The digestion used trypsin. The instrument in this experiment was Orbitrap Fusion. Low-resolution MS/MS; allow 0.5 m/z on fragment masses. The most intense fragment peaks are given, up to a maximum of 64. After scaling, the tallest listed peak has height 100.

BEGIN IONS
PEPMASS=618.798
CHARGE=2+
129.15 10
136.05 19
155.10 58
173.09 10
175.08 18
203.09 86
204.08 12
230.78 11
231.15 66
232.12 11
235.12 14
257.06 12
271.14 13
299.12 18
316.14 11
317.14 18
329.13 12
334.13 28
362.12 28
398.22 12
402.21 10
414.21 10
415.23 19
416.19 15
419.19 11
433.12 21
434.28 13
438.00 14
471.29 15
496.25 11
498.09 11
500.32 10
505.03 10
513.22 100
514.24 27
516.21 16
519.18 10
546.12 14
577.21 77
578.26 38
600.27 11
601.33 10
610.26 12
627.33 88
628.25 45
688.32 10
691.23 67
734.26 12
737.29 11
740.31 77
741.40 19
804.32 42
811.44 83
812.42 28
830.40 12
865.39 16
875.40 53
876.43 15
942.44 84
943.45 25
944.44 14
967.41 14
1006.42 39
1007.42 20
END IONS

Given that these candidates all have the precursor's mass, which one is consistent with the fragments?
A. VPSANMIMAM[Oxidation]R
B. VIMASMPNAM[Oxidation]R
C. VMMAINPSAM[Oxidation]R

Candidate C.

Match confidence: confident
Assigned peaks:
175.08,y1
577.21,y5
691.23,y6
804.32,y7
875.40,y8
1006.42,y9
231.15,b2
362.12,b3
433.12,b4
546.12,b5
740.31,b7-NH3
203.09,a2
334.13,a3
578.26,y5 M+1
741.40,b7-NH3 M+1
876.43,y8 M+1
1007.42,y9 M+1